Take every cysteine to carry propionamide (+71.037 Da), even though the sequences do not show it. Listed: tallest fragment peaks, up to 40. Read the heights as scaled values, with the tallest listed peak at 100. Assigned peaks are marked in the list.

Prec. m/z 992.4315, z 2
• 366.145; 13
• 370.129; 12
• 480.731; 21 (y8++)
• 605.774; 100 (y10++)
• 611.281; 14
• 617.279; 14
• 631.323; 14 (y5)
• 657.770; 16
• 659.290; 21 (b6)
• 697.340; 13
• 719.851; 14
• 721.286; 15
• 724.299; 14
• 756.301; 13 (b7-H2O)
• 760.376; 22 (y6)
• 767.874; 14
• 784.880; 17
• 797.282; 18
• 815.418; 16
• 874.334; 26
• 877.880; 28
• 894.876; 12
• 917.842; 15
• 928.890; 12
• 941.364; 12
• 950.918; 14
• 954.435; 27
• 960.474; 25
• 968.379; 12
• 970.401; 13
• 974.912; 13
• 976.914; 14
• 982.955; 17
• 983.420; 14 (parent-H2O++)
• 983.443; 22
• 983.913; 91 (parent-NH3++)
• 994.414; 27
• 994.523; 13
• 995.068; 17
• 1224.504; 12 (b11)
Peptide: TEEGEIDYSAEEGENRR
Certainty: 90%
Bonds covered: 5 of 16 | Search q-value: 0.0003 | Organism: Homo sapiens | Precursor neutral mass: 1982.848 Da

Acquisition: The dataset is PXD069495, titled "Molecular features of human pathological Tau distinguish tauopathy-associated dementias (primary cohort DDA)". Sample from Homo sapiens. Conditions of this sample: material: cerebral cortex; clinical group: chronic traumatic encephalopathy; extract: sarkosyl-insoluble fraction. The digest was prepared with trypsin. These spectra were measured on timsTOF Pro.